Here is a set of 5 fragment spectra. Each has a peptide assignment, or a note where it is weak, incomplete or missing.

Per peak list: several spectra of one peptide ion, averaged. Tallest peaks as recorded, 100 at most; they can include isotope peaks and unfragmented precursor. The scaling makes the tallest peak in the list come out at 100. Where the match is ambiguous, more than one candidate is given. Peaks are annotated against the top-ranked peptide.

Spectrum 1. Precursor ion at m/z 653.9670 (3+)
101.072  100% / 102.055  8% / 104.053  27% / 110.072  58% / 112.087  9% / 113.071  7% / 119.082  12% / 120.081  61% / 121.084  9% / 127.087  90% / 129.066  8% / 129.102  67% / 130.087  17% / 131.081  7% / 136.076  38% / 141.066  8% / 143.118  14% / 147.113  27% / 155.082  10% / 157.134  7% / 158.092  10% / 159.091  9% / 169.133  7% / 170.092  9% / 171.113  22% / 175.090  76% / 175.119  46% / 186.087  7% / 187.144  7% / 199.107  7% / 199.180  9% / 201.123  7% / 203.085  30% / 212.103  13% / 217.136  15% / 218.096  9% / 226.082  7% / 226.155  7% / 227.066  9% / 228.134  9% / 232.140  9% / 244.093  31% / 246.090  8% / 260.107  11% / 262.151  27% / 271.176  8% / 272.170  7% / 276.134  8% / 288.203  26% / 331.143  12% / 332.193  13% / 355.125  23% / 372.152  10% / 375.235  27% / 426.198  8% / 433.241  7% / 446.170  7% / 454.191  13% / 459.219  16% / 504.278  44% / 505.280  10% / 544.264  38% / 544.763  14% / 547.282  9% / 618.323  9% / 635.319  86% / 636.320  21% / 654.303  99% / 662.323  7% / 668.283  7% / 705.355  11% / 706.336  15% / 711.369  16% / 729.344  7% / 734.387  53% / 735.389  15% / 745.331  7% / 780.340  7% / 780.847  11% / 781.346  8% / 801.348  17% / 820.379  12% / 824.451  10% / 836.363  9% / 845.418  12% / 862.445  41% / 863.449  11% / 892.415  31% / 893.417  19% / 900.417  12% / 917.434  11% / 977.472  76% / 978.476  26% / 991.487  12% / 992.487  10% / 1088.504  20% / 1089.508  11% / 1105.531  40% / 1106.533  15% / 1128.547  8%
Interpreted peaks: 147.113 (y1), 332.193 (y3), 433.241 (y4), 504.278 (y5), 706.336 (y7), 892.415 (y8), 991.487 (y9), 1128.547 (y10), 745.331 (y13^2+), 780.847 (y14^2+), 171.113 (b2), 129.102 (y1-H2O), 130.087 (y1-NH3), 836.363 (y15-NH3^2+), 143.118 (a2), 101.072 (immonium Q), 104.053 (immonium M), 110.072 (immonium H), 159.091 (immonium W), 505.280 (y5 iso1), 781.346 (y14^2+ iso1), 893.417 (y8 iso1), 992.487 (y9 iso1)
ID: LGTQAN[Deamidated]N[Deamidated]MHVWSDATGQK [99%]
Chemical formula: C82H126N24O30S
Bonds covered: 11 of 17
Species: Escherichia coli

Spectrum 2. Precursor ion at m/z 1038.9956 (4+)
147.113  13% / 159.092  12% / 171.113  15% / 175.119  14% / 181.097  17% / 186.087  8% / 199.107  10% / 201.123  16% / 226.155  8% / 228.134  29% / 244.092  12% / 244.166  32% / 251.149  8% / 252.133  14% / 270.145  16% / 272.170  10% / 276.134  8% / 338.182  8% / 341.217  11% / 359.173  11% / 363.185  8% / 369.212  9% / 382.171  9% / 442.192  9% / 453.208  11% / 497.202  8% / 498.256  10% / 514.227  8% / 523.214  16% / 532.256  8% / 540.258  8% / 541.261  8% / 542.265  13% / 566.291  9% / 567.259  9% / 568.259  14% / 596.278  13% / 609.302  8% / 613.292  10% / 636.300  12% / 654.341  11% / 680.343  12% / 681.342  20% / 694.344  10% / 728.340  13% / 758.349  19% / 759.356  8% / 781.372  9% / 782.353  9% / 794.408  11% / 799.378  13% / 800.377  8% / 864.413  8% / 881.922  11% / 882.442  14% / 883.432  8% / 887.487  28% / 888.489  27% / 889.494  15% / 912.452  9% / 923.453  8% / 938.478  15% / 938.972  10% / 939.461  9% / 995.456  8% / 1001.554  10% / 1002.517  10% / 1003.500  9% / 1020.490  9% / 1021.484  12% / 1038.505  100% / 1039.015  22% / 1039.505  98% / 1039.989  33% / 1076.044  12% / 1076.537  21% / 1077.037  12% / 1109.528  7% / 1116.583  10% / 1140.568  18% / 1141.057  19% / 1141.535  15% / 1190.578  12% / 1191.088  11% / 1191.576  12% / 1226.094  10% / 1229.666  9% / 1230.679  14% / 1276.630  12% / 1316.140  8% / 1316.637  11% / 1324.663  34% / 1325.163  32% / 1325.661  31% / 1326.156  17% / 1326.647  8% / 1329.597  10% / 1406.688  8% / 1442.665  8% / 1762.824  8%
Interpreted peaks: 147.113 (y1), 244.166 (y2), 532.256 (y4), 758.349 (y6), 596.278 (y9^2+), 1762.824 (y14), 881.922 (y14^2+), 938.478 (y15^2+), 1002.517 (y16^2+), 1076.044 (y17^2+), 1140.568 (y18^2+), 1324.663 (y22^2+), 883.432 (y22^3+), 171.113 (b2), 228.134 (b3), 514.227 (b6), 613.292 (b7), 799.378 (b8), 912.452 (b9), 226.155 (y2-H2O), 694.344 (y11-H2O^2+), 1316.140 (y22-NH3^2+), 382.171 (b5-NH3), 497.202 (b6-NH3), 781.372 (b8-H2O), 782.353 (b8-NH3), 252.133 (int(PTA-H2O)), 270.145 (int(PTA)), 369.212 (int(PTAV)), 498.256 (int(PTAVE)), 159.092 (immonium W), 759.356 (y6 iso1), 800.377 (b8 iso1), 938.972 (y15^2+ iso1), 939.461 (y15^2+ iso2), 1076.537 (y17^2+ iso1), 1077.037 (y17^2+ iso2), 1141.057 (y18^2+ iso1), 1316.637 (y22-NH3^2+ iso1), 1325.163 (y22^2+ iso1), 1325.661 (y22^2+ iso2), 1326.156 (y22^2+ iso3)
ID: LGGNGDVWLN[Deamidated]AN[Deamidated]EYPTAVEFQLTQQTLNRYPEC[Carbamidomethyl]QPK [99%]
Chemical formula: C183H274N48O61S
Bonds covered: 17 of 35
Species: Escherichia coli

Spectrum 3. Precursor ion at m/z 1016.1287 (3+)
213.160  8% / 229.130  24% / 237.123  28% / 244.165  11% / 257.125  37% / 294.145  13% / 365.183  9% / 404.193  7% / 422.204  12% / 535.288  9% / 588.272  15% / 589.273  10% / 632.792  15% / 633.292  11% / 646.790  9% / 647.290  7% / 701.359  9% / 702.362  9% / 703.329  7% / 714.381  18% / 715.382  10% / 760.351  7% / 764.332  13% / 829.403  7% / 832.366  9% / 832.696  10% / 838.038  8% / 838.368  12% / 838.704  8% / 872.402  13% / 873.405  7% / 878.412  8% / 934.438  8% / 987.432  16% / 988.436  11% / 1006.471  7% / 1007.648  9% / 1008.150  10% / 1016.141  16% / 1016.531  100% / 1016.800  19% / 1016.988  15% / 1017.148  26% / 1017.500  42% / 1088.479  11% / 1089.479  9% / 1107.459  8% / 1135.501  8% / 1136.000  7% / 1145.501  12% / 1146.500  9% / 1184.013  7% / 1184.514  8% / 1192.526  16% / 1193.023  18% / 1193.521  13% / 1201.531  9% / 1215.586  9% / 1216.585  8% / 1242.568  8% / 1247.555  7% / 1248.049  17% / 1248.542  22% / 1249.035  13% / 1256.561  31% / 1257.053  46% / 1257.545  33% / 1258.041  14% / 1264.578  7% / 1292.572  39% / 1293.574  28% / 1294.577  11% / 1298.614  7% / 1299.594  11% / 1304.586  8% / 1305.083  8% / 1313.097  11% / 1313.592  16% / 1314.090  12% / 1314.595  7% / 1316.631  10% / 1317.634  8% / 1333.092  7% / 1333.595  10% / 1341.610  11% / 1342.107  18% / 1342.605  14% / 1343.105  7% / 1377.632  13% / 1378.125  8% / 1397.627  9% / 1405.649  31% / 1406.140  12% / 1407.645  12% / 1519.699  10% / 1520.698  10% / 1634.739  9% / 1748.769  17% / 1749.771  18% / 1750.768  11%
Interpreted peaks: 237.123 (y2), 294.145 (y3), 365.183 (y4), 422.204 (y5), 535.288 (y6), 1298.614 (y13), 872.402 (b7), 987.432 (b8), 1088.479 (b9), 1145.501 (b10), 1292.572 (b11), 646.790 (b11^2+), 1405.649 (b12), 703.329 (b12^2+), 1519.699 (b13), 760.351 (b13^2+), 1748.769 (b15), 1135.501 (b20^2+), 1192.526 (b21^2+), 1256.561 (b22^2+), 1313.097 (b23^2+), 1341.610 (b24^2+), 1184.013 (b21-NH3^2+), 1247.555 (b22-H2O^2+), 1248.049 (b22-NH3^2+), 1304.586 (b23-NH3^2+), 1333.092 (b24-NH3^2+), 1264.578 (a11), 1016.141 (p^3+), 257.125 (int(GAGA)), 647.290 (b11^2+ iso1), 873.405 (b7 iso1), 988.436 (b8 iso1), 1089.479 (b9 iso1), 1136.000 (b20^2+ iso1), 1146.500 (b10 iso1), 1184.514 (b21-NH3^2+ iso1), 1193.023 (b21^2+ iso1), 1193.521 (b21^2+ iso2), 1248.542 (b22-NH3^2+ iso1), 1249.035 (b22-NH3^2+ iso2), 1257.053 (b22^2+ iso1), 1257.545 (b22^2+ iso2), 1258.041 (b22^2+ iso3), 1293.574 (b11 iso1), 1294.577 (b11 iso2), 1305.083 (b23-NH3^2+ iso1), 1313.592 (b23^2+ iso1), 1314.090 (b23^2+ iso2), 1314.595 (b23^2+ iso3), 1333.595 (b24-NH3^2+ iso1), 1342.107 (b24^2+ iso1), 1342.605 (b24^2+ iso2), 1343.105 (b24^2+ iso3), 1520.698 (b13 iso1), 1749.771 (b15 iso1), 1750.768 (b15 iso2)
ID: LGWSQYHDTGFINNN[Deamidated]GPTHENQLGAGAF [80%]; or LGWSQYHDTGFINN[Deamidated]NGPTHENQLGAGAF [10%]
Species: Escherichia coli

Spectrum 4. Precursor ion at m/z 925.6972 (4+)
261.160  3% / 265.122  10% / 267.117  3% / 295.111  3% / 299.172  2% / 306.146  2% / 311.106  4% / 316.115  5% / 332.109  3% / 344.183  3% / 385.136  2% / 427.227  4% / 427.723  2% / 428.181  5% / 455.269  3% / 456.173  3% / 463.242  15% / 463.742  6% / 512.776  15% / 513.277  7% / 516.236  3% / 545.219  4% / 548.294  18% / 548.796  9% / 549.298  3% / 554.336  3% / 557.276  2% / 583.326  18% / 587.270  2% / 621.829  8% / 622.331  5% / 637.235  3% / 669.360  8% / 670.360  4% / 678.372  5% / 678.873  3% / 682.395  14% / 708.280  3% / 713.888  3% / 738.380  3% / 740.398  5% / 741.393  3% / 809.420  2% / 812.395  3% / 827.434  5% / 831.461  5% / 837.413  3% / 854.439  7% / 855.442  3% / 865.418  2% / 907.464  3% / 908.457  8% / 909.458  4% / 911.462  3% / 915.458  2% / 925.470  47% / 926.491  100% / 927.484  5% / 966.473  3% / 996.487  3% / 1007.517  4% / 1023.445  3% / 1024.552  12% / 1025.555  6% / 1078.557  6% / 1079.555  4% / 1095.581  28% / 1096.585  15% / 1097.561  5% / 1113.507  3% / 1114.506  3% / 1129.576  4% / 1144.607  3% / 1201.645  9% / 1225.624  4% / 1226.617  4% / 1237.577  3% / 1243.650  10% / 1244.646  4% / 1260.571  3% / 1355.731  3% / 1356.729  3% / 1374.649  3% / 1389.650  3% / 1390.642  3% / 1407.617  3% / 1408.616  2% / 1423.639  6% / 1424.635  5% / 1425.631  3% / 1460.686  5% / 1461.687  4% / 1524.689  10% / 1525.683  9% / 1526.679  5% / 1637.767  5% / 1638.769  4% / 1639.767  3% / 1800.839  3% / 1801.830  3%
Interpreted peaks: 265.122 (y2), 428.181 (y3), 1023.445 (y9), 1237.577 (y11), 1423.639 (y13), 1524.689 (y14), 1637.767 (y15), 1800.839 (y16), 299.172 (b4), 427.227 (b5), 669.360 (b7), 740.398 (b8), 854.439 (b9), 1024.552 (b11), 1095.581 (b12), 1355.731 (b14), 1460.686 (y14-CH4SO), 837.413 (b9-NH3), 907.464 (b10-H2O), 908.457 (b10-NH3), 1007.517 (b11-NH3), 1078.557 (b12-NH3), 1225.624 (b13-NH3), 306.146 (int(AAY)), 316.115 (int(DEA)), 332.109 (int(SDE)), 344.183 (int(ETL)), 670.360 (b7 iso1), 741.393 (b8 iso1), 855.442 (b9 iso1), 909.458 (b10-NH3 iso1), 1025.555 (b11 iso1), 1079.555 (b12-NH3 iso1), 1096.585 (b12 iso1), 1226.617 (b13-NH3 iso1), 1356.729 (b14 iso1), 1424.635 (y13 iso1), 1425.631 (y13 iso2), 1461.687 (y14-CH4SO iso1), 1525.683 (y14 iso1), 1526.679 (y14 iso2), 1638.769 (y15 iso1), 1639.767 (y15 iso2), 1801.830 (y16 iso1)
ID: LGGAQEIANAVAFLASDEAAYITGETLHVNGGMYM[Oxidation]V [90%]
Chemical formula: C162H251N41O54S2
Bonds covered: 16 of 35
Species: Escherichia coli

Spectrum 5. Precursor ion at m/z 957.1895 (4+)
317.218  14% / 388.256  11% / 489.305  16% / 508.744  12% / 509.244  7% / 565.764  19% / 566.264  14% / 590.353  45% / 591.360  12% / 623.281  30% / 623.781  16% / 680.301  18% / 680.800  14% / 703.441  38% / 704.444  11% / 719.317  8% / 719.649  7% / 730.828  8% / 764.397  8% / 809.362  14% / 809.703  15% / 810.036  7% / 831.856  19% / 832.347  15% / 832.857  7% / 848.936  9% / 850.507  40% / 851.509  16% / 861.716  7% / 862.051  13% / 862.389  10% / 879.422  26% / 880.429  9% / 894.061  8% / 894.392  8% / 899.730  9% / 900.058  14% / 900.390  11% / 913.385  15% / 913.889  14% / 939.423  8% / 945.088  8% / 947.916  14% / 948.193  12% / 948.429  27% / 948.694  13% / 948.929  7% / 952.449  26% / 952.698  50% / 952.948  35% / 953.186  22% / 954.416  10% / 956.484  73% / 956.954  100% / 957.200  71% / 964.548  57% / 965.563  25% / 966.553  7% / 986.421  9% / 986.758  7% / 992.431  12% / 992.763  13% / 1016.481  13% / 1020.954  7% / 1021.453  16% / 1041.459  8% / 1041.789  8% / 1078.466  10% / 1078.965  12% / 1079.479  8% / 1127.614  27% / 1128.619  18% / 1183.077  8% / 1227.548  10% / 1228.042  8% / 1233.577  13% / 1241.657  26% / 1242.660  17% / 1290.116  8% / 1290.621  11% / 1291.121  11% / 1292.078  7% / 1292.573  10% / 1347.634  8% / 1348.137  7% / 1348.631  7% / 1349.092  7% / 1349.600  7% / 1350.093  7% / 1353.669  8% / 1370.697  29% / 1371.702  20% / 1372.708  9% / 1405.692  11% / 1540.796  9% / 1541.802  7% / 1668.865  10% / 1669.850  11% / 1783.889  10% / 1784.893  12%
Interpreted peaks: 317.218 (y3), 388.256 (y4), 489.305 (y5), 590.353 (y6), 703.441 (y7), 850.507 (y8), 964.548 (y9), 1127.614 (y10), 1784.893 (y17), 1233.577 (y23^2+), 764.397 (b7), 879.422 (b8), 1016.481 (b9), 508.744 (b9^2+), 565.764 (b10^2+), 623.281 (b11^2+), 832.347 (b15^2+), 1021.453 (b18^2+), 862.051 (b24^3+), 1353.669 (y12-H2O), 1227.548 (b11-H2O), 952.698 (p-H2O^4+), 952.948 (p-NH3^4+), 957.200 (p^4+), 509.244 (b9^2+ iso1), 566.264 (b10^2+ iso1), 591.360 (y6 iso1), 623.781 (b11^2+ iso1), 704.444 (y7 iso1), 832.857 (b15^2+ iso1), 851.509 (y8 iso1), 862.389 (b24^3+ iso1), 880.429 (b8 iso1), 953.186 (p-NH3^4+ iso1), 965.563 (y9 iso1), 966.553 (y9 iso2), 1128.619 (y10 iso1)
ID: KGNTSLYDHNDN[Deamidated]TSDYSKN[Deamidated]GAGIEN[Deamidated]YNFITTAGLK [65%]; or KGNTSLYDHNDNTSDYSKN[Deamidated]GAGIEN[Deamidated]YN[Deamidated]FITTAGLK [25%]; or KGNTSLYDHN[Deamidated]DN[Deamidated]TSDYSKN[Deamidated]GAGIENYNFITTAGLK [5%]

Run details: Organism(s): Escherichia coli. Note that fragmentation was by HCD.